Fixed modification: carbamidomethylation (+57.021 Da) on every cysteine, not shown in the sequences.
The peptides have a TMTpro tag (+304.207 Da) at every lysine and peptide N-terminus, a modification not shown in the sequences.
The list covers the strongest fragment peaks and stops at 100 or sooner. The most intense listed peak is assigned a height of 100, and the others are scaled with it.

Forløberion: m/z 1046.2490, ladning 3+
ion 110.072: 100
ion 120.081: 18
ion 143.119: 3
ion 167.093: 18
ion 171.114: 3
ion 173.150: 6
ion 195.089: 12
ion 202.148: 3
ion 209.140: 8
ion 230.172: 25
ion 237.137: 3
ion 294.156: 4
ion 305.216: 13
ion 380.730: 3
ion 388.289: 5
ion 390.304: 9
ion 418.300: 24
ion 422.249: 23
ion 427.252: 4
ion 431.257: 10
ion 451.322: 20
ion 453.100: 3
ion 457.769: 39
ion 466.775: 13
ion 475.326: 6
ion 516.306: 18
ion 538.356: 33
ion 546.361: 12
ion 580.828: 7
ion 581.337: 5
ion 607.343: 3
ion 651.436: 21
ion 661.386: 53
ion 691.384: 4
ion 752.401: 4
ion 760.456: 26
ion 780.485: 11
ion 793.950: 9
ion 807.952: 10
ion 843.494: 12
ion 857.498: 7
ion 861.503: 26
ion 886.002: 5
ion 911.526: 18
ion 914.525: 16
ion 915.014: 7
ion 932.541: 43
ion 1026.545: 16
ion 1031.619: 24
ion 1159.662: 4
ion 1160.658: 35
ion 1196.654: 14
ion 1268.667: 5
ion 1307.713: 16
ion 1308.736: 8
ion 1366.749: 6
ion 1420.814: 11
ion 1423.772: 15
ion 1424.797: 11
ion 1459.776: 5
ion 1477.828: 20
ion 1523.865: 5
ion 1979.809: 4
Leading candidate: LGADVTAVEFLGHVGGIGIDMEISK (prob. 0.99)
Calculated mass: 3135.7135 Da
Matched intensity: 74%
Bond coverage: 22 of 24
Protein's organism: Mus musculus
Fragment ions: 451.32 is y1, 538.36 is y2, 651.44 is y3, 780.49 is y4, 911.53 is y5, 1026.55 is y6, 1196.65 is y8, 1366.75 is y10, 1423.77 is y11, 418.30 is b1, 475.33 is b2, 546.36 is b3, 661.39 is b4, 760.46 is b5, 861.50 is b6, 932.54 is b7, 1031.62 is b8, 1160.66 is b9, 1307.71 is b10, 1420.81 is b11, 1477.83 is b12, 807.95 is b13^2, 886.00 is b15^2, 843.49 is b6-H2O, 914.53 is b7-H2O, 390.30 is a1, 143.12 is internal-AV-CO, 167.09 is internal-GH-CO, 171.11 is internal-AV, 195.09 is internal-GH, 209.14 is internal-HV-CO, 237.14 is internal-HV, 294.16 is internal-GHV, 110.07 is H immonium, 120.08 is F immonium, 305.22 is whole tag

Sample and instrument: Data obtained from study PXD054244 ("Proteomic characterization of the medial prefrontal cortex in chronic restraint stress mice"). Origin (species): Mus musculus. Sample conditions: material: medial prefrontal cortex. Digest: trypsin. Instrument | Orbitrap Fusion Lumos.